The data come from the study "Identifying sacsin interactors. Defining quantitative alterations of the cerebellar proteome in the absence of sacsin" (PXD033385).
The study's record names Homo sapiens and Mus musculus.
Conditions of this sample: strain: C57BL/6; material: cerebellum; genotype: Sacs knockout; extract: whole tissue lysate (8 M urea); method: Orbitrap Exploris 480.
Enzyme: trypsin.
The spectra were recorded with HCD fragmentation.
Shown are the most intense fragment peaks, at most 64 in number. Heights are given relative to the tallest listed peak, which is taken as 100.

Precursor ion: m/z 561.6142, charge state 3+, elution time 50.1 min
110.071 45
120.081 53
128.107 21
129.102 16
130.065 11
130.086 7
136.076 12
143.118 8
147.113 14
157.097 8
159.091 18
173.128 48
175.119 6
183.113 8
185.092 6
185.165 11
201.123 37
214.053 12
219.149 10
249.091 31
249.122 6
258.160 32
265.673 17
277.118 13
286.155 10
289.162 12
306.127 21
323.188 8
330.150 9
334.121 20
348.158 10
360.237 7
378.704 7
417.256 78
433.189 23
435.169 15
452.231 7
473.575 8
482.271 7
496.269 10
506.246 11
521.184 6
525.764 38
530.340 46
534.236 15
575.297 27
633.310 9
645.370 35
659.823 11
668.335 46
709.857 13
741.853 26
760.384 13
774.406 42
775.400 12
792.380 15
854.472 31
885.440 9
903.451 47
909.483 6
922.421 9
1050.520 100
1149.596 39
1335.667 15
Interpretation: VTM(ox)WVFEEDIGGRK
Match probability: 0.90
Modified residues: oxidation on M3
Molecular formula: C75H115N19O23S
Calculated monoisotopic mass: 1681.8134 Da
Error: +4.4 ppm
Bond coverage: 12 of 13
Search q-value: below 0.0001
From protein: Glycerol-3-phosphate dehydrogenase [NAD(+)], cytoplasmic (Gpd1, P13707)
Organism: Mus musculus
Precursor neutral mass: 1681.821 Da
Residues the ladder does not order: G12-R13
Fragment assignments: 147.113 is y_1, 360.237 is y_3, 417.256 is y_4, 530.340 is y_5, 265.673 is y_5(2+), 645.370 is y_6, 323.188 is y_6(2+), 774.406 is y_7, 903.451 is y_8, 452.231 is y_8(2+), 1050.520 is y_9, 525.764 is y_9(2+), 1149.596 is y_10, 575.297 is y_10(2+), 1335.667 is y_11, 668.335 is y_11(2+), 741.853 is y_12(2+), 792.380 is y_13(2+), 201.123 is b_2, 348.158 is b_3, 534.236 is b_4, 633.310 is b_5, 129.102 is y_1-18, 130.086 is y_1-17, 378.704 is y_7-18(2+), 885.440 is y_8-18, 659.823 is y_11-17(2+), 709.857 is y_12-64(2+), 760.384 is y_13-64(2+), 183.113 is b_2-18, 330.150 is b_3-18, 173.128 is a_2, 506.246 is a_4, 249.091 is int. TM(ox), 249.122 is int. FE-28, 258.160 is int. WV-28, 277.118 is int. FE, 286.155 is int. WV, 306.127 is int. M(ox)W-28, 334.121 is int. M(ox)W, 433.189 is int. M(ox)WV, 435.169 is int. TM(ox)W, 521.184 is int. FEED, 120.081 is immonium F, 159.091 is immonium W